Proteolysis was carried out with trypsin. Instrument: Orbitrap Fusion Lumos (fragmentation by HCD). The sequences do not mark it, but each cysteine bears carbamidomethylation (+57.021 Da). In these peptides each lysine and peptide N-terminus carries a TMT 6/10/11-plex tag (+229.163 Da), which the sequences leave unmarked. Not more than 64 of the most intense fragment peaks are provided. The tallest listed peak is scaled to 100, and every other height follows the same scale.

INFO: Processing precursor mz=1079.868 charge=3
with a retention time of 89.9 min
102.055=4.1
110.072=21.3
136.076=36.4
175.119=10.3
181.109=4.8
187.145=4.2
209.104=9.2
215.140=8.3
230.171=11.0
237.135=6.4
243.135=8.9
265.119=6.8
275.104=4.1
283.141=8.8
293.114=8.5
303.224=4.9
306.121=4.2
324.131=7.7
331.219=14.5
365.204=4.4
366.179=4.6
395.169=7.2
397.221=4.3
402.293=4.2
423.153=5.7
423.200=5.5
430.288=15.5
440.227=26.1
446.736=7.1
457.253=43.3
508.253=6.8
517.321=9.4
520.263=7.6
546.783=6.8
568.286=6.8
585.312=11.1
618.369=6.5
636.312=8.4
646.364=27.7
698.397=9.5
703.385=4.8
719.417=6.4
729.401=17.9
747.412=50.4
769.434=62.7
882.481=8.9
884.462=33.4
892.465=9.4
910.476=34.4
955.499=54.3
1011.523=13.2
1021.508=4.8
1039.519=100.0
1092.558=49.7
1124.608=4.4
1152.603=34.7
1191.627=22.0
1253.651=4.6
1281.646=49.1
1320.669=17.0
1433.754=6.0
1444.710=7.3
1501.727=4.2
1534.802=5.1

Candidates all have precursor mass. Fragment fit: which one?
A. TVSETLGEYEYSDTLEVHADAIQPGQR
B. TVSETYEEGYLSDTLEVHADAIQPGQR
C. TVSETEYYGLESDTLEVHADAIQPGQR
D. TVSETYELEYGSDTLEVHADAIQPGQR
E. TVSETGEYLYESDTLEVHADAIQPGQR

TVSETYELEYGSDTLEVHADAIQPGQR, choice D.

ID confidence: 99%
Peaks accounted for:
b7 1039.52
y7 769.43
y9 955.50
b5 747.41
y10 1092.56
b9 1281.65
y4 457.25
Imm-Y 136.08
b8 1152.60
b6 910.48
y8 884.46
b4 646.36
y4-NH3 440.23
y11 1191.63
Imm-H 110.07
b5-H2O 729.40
y12 1320.67
b2 430.29
b1 331.22
a7 1011.52
y5 585.31
cleaved tag 230.17
y1 175.12
y6 698.40
b6-H2O 892.47
b3 517.32
int. HA 209.10
int. EL 243.14
a6 882.48
int. QPG 283.14
int. YE 293.11
int. TL 215.14
int. HAD 324.13
b10 1444.71
int. HADA 395.17
y10^2 546.78
int. TY 265.12
y5-NH3 568.29
a4 618.37
a5 719.42
int. VH 237.14
y13 1433.75
int. YGSD 423.15
int. VHAD 423.20
y14 1534.80
a1 303.22
b7-H2O 1021.51
int. HA-CO 181.11
int. EVH 366.18
a9 1253.65
a8 1124.61
int. TL-CO 187.15
b11 1501.73
a2 402.29
int. YE-H2O 275.10
Imm-E 102.06